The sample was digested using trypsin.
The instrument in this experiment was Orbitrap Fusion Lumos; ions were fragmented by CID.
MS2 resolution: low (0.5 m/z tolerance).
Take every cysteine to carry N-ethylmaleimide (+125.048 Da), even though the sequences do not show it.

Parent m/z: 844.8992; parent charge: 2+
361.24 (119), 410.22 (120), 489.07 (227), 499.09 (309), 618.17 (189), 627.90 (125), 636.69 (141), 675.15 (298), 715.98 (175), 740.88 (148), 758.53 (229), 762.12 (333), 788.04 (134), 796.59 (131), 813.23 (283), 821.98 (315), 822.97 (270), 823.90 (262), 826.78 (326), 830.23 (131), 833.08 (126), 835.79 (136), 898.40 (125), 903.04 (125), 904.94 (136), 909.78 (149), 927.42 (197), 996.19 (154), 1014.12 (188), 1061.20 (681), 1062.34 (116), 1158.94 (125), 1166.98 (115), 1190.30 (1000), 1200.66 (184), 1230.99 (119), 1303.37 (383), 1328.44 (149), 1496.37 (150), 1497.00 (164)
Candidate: SGQLLECASGEQSVR
Conf.: 0.99
PTMs: only the fixed ones; Elemental formula: C68H113N21O27S; Calculated mass: 1687.7835 Da; Precursor error: +0.2 ppm; Explained intensity: 49%; Order taken from the database: S1-L4, S13-R15
Ion assignments:
mz,ion
1190.30,y10
1061.20,y9
1303.37,y11
762.12,y7
499.09,b5
675.15,y6
489.07,y4
618.17,y5
1014.12,b9
996.19,b9-H2O
1328.44,b12
835.79,precursor-H2O 2+
833.08,y8
1062.34,y9 M+1